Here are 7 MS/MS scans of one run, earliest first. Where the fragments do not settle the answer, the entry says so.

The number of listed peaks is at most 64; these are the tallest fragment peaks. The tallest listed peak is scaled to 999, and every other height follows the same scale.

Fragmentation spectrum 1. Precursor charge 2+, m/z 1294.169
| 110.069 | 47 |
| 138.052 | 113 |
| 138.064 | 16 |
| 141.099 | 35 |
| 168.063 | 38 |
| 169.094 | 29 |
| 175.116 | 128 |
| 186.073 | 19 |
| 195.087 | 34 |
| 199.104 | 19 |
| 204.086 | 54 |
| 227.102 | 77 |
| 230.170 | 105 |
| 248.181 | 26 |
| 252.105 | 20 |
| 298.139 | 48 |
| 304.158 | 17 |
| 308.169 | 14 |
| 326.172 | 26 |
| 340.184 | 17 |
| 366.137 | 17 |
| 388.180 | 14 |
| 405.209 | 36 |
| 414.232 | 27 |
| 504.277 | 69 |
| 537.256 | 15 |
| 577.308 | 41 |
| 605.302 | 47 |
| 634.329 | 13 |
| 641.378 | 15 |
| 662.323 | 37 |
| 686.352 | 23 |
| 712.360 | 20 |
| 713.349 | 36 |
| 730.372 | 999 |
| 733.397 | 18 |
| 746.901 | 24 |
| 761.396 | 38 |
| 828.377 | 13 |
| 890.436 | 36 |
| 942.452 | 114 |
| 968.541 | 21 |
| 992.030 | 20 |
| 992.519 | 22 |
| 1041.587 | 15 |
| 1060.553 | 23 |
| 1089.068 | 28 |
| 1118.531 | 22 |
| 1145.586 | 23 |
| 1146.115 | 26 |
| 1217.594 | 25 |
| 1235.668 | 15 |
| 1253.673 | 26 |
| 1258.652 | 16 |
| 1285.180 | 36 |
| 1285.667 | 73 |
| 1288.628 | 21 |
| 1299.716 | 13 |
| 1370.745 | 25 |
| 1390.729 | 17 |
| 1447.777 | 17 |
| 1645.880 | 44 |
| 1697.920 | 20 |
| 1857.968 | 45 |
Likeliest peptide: APELGHGVEGGNVAK(tmt)PDPEVTER
Assignment confidence: secure, 99%
Could also be: nothing close
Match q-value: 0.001
Measured neutral mass: 2586.323 Da
Residues the ladder does not order: G10-N12, P16-D17, P18-E19
What each peak is:
* 110.07 = immonium H
* 169.09 = b2
* 175.12 = y1
* 195.09 = int. GH
* 227.10 = int. PE
* 230.17 = intact tag
* 298.14 = b3
* 304.16 = y2
* 308.17 = int. LGH
* 326.17 = int. PEV
* 340.18 = int. PEL
* 388.18 = y3-NH3
* 405.21 = y3
* 504.28 = y4
* 577.31 = a6
* 605.30 = b6
* 634.33 = a7
* 641.38 = int. AK(tmt)PD
* 662.32 = b7
* 712.36 = y6-H2O
* 713.35 = y6-NH3
* 730.37 = y6
* 733.40 = a8
* 761.40 = b8
* 828.38 = y7-NH3
* 890.44 = b9
* 942.45 = y8
* 992.03 = y17 2+
* 1060.55 = y18 2+
* 1089.07 = y19 2+
* 1118.53 = b12
* 1145.59 = y20 2+
* 1217.59 = b13
* 1258.65 = y22 2+
* 1285.18 = p-H2O 2+
* 1285.67 = p-NH3 2+
* 1288.63 = b14
* 1299.72 = y9
* 1370.75 = y10
* 1645.88 = b15
* 1697.92 = y14
* 1857.97 = b17

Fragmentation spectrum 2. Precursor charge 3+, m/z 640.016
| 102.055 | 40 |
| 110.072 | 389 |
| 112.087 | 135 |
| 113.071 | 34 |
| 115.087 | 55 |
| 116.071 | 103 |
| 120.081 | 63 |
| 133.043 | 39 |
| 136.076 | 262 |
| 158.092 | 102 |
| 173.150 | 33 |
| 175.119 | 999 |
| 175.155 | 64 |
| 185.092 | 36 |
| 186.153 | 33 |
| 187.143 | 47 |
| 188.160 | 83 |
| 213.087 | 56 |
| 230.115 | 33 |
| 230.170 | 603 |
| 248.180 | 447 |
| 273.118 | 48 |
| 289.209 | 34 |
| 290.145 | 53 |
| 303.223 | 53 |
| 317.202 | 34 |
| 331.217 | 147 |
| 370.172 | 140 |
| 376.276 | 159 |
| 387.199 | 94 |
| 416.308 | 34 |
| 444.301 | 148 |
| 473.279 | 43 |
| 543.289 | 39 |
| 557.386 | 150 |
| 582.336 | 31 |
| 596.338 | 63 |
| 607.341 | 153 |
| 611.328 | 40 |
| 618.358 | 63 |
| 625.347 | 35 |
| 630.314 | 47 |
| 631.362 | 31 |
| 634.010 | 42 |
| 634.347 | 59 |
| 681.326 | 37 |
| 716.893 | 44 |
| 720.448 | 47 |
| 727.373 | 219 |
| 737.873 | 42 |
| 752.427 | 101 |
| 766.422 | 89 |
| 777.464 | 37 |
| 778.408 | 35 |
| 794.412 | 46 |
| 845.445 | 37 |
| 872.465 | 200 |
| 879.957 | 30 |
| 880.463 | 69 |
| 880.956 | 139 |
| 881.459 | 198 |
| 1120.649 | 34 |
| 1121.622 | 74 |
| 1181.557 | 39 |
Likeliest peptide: (tmt)-TIIYGSGNRPSGVPDR
Assignment confidence: favoured, 75%
Could also be: nothing close
Measured neutral mass: 1917.026 Da
What each peak is:
* 112.09 = immonium R-NH3
* 136.08 = immonium Y
* 158.09 = y1-NH3
* 175.12 = y1
* 185.09 = int. PS
* 213.09 = int. PD
* 230.17 = intact tag
* 273.12 = y2-NH3
* 290.15 = y2
* 303.22 = a1
* 331.22 = b1
* 370.17 = y3-NH3
* 387.20 = y3
* 416.31 = a2
* 444.30 = b2
* 543.29 = y5
* 557.39 = b3
* 596.34 = b9 2+
* 630.31 = y6
* 634.01 = p-H2O 3+
* 634.35 = p-H2O 3+ 13C
* 681.33 = y13 2+
* 716.89 = b12 2+
* 720.45 = b4
* 727.37 = y7
* 737.87 = y14 2+
* 766.42 = b13 2+
* 777.46 = b5
* 794.41 = y15 2+
* 872.47 = b15 2+
* 1181.56 = y12-NH3

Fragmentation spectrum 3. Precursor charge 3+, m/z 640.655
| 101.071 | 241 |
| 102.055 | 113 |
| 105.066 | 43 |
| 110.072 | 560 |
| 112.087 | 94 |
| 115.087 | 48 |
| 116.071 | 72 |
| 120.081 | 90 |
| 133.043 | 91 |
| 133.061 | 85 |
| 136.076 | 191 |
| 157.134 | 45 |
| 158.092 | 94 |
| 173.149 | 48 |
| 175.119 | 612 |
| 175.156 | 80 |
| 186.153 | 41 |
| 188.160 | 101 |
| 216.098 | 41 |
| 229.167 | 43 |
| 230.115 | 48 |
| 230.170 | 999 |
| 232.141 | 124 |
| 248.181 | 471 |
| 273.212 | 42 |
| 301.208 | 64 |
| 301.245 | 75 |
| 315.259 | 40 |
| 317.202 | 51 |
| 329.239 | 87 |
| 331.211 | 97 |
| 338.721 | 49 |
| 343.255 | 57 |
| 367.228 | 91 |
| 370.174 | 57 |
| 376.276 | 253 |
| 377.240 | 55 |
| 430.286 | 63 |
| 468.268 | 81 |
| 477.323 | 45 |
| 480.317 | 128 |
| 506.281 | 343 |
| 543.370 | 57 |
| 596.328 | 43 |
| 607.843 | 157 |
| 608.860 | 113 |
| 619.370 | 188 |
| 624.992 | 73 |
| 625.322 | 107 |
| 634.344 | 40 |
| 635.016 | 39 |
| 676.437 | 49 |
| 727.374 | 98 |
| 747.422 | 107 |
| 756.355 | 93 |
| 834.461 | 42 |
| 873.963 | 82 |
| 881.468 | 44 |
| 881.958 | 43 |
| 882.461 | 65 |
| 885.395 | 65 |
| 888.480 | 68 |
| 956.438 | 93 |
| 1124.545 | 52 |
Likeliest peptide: (tmt)-FEIQSQAEC(cam)QHVGR as its M+2 isotope
Assignment confidence: secure, 99%
Could also be: nothing close
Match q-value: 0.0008
Measured neutral mass: 1918.943 Da (M+2 peak)
Residues the ladder does not order: none
What each peak is:
* 101.07 = immonium Q
* 102.06 = immonium E
* 110.07 = immonium H
* 112.09 = immonium R-NH3
* 120.08 = immonium F
* 133.04 = immonium C(cam)
* 158.09 = y1-NH3
* 175.12 = y1
* 230.17 = intact tag
* 232.14 = y2
* 331.21 = y3
* 370.17 = y6-NH3 2+
* 377.24 = b1
* 468.27 = y4
* 506.28 = b2
* 596.33 = y5
* 619.37 = b3
* 747.42 = b4
* 756.36 = y6
* 834.46 = b5
* 885.40 = y7
* 956.44 = y8

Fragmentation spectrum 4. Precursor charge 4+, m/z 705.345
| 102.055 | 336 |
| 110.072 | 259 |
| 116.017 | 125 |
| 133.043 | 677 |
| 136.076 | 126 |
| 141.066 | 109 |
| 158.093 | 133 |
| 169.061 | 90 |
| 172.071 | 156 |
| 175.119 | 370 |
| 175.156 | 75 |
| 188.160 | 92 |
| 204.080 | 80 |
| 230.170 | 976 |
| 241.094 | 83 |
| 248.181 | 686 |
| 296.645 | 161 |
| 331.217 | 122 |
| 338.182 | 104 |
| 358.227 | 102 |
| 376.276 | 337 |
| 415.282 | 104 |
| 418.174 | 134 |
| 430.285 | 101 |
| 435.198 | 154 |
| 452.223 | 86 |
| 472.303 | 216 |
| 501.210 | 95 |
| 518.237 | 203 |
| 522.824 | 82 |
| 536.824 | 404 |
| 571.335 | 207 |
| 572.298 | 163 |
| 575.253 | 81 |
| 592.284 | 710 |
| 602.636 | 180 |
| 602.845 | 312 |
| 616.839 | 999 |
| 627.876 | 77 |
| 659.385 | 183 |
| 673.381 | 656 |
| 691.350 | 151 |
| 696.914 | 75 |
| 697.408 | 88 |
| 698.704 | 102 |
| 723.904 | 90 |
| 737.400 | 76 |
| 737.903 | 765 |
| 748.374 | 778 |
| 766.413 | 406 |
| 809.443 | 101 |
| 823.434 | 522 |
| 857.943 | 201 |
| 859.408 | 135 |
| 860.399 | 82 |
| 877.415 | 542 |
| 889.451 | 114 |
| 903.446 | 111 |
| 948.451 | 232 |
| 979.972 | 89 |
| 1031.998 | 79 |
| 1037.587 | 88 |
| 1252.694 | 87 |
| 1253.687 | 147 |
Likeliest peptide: (tmt)-EK(tmt)LNEC(cam)LEGNC(cam)AEGVGM(ox)NYR as its M+1 isotope
Assignment confidence: secure, 98%
Could also be: nothing close
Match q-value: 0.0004
Measured neutral mass: 2817.351 Da (M+1 peak)
Residues the ladder does not order: E1-L3, A12-G14, V15-M17
What each peak is:
* 102.06 = immonium E
* 133.04 = immonium C(cam)
* 136.08 = immonium Y
* 158.09 = y1-NH3
* 175.12 = y1
* 230.17 = intact tag
* 331.22 = a1
* 338.18 = y2
* 415.28 = b3 2+
* 418.17 = int. VGM(ox)N
* 435.20 = y3-NH3
* 452.22 = y3
* 472.30 = b4 2+
* 536.82 = b5 2+
* 592.28 = y5-CH4SO
* 616.84 = b6 2+
* 673.38 = b7 2+
* 691.35 = y6-CH4SO
* 737.90 = b8 2+
* 748.37 = y7-CH4SO
* 766.41 = b9 2+
* 823.43 = b10 2+
* 877.42 = y8-CH4SO
* 903.45 = b11 2+
* 948.45 = y9-CH4SO
* 1032.00 = b14 2+

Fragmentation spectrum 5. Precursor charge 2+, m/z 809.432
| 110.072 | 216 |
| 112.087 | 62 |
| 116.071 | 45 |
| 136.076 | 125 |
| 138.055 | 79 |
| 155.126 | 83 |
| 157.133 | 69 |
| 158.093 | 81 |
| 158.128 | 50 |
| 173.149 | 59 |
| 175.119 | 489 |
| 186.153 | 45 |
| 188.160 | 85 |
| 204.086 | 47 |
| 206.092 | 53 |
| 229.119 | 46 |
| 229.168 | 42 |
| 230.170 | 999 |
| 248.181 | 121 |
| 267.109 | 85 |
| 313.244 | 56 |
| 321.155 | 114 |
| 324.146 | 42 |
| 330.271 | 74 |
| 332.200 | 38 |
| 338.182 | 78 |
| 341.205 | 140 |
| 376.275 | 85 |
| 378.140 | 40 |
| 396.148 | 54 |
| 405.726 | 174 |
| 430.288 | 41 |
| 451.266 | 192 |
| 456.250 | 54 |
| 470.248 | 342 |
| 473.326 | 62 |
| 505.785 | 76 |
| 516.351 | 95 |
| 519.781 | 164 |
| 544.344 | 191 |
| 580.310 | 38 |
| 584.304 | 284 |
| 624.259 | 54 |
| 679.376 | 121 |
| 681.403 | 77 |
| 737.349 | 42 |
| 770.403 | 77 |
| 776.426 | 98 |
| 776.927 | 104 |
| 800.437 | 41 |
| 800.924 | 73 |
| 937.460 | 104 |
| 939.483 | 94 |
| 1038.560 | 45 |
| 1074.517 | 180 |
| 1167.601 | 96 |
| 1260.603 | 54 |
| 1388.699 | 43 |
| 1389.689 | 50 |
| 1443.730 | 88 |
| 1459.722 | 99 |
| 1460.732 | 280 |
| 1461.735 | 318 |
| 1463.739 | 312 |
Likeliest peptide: (tmt)-KWHEEVEIYR
Assignment confidence: probable, 90%
Could also be: K(tmt)WHEEVEIYR, outside chance, 5%
The fragments leave the site open.
Measured neutral mass: 1616.849 Da
Residues the ladder does not order: none
What each peak is under the best match:
* 110.07 = immonium H
* 112.09 = immonium R-NH3
* 136.08 = immonium Y
* 158.09 = y1-NH3
* 175.12 = y1
* 229.12 = int. EV
* 230.17 = intact tag
* 267.11 = int. HE
* 321.16 = y2-NH3
* 324.15 = int. WH
* 330.27 = a1
* 338.18 = y2
* 378.14 = int. HEE-H2O
* 396.15 = int. HEE
* 451.27 = y3
* 470.25 = b5 2+
* 516.35 = a2
* 519.78 = b6 2+
* 544.34 = b2
* 580.31 = y4
* 584.30 = b7 2+
* 679.38 = y5
* 681.40 = b3
* 800.92 = p-NH3 2+
* 937.46 = y7
* 939.48 = b5
* 1038.56 = b6
* 1074.52 = y8
* 1167.60 = b7
* 1260.60 = y9

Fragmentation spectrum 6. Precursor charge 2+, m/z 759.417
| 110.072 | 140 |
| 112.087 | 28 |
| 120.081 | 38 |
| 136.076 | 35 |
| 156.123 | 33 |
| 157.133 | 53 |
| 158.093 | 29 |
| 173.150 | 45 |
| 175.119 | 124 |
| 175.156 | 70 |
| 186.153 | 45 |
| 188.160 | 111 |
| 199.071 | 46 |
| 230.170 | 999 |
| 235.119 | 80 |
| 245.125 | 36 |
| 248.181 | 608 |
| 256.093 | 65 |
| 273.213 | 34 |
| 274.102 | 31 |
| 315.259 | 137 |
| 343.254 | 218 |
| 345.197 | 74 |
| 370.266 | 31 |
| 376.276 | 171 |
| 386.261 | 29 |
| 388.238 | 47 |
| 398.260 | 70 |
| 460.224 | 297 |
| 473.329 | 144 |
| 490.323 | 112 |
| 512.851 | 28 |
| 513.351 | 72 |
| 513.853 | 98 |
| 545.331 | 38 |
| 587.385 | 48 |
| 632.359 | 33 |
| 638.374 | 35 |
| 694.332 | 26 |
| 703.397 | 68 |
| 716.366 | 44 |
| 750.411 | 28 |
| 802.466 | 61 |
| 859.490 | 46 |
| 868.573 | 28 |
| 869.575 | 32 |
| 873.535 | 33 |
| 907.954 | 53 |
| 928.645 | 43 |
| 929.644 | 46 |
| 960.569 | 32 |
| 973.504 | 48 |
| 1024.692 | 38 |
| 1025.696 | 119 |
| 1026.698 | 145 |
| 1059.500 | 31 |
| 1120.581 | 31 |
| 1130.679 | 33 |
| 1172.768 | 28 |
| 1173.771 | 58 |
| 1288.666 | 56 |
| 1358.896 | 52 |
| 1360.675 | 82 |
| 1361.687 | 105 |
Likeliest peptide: (tmt)-PAFSAVGPNSVSR
Assignment confidence: probable, 90%
Could also be: nothing close
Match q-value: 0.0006
Measured neutral mass: 1516.819 Da
Residues the ladder does not order: P1-A2, P8-S12
What each peak is:
* 112.09 = immonium R-NH3
* 120.08 = immonium F
* 158.09 = y1-NH3
* 175.12 = y1
* 230.17 = intact tag
* 245.13 = y2-NH3
* 370.27 = a2
* 398.26 = b2
* 545.33 = b3
* 632.36 = b4
* 703.40 = b5
* 716.37 = y7
* 750.41 = p-H2O 2+
* 802.47 = b6
* 859.49 = b7
* 973.50 = y10
* 1120.58 = y11

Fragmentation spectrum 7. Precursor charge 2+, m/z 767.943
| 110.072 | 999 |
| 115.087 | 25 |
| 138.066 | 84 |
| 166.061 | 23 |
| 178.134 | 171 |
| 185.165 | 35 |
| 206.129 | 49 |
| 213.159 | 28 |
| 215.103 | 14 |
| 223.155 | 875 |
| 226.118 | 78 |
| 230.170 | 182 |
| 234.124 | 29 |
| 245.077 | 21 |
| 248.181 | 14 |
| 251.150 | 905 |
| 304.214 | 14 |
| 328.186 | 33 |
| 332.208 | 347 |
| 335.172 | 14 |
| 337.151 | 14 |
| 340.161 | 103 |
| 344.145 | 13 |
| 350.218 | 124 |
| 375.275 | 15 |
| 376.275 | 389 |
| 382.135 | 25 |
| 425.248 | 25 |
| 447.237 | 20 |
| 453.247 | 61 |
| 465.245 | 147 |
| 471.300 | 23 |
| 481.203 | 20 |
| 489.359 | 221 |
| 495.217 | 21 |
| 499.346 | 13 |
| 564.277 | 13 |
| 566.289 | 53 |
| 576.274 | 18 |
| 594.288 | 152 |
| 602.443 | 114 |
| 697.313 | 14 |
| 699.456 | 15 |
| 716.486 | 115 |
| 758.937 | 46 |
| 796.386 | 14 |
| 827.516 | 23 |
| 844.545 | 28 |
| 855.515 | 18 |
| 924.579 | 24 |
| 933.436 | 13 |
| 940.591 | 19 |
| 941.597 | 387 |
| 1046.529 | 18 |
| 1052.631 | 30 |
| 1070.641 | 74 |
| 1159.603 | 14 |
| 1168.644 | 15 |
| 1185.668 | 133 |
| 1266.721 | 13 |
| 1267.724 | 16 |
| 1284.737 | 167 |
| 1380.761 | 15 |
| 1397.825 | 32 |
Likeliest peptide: HLVDEPQNLIK(tmt)
Assignment confidence: secure, 99%
Could also be: nothing close
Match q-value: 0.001
Measured neutral mass: 1533.871 Da
Residues the ladder does not order: none
What each peak is:
* 110.07 = immonium H
* 185.17 = int. LV-CO
* 213.16 = int. LV
* 215.10 = int. VD
* 223.16 = a2
* 226.12 = int. PQ
* 230.17 = intact tag
* 245.08 = int. DE
* 251.15 = b2
* 328.19 = int. LVD
* 332.21 = b3-H2O
* 340.16 = int. PQN
* 344.15 = int. VDE
* 350.22 = b3
* 376.28 = y1
* 447.24 = b4-H2O
* 453.25 = int. PQNL
* 465.25 = b4
* 471.30 = y6 2+
* 489.36 = y2
* 566.29 = a5
* 576.27 = b5-H2O
* 594.29 = b5
* 602.44 = y3
* 699.46 = y4-NH3
* 716.49 = y4
* 758.94 = p-H2O 2+
* 827.52 = y5-NH3
* 844.55 = y5
* 924.58 = y6-NH3
* 933.44 = b8
* 941.60 = y6
* 1046.53 = b9
* 1052.63 = y7-H2O
* 1070.64 = y7
* 1159.60 = b10
* 1168.64 = y8-NH3
* 1185.67 = y8
* 1266.72 = y9-H2O
* 1267.72 = y9-H2O 13C
* 1284.74 = y9
* 1397.83 = y10

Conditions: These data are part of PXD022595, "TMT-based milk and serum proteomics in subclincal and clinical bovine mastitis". Origin (species): Bos taurus. Naturally occurring bovine mastitis was studied by quantifying milk and serum proteome changes in healthy cows, cows with subclinical mastitis and cows with clinical mastitis. Samples from individual cows were TMT sixplex labelled together with a pooled internal standard and analysed by shotgun LC-MS/MS; these runs are the serum sets. Recorded for this sample: material: serum. Protein cleavage by trypsin. Which instrument? Q Exactive.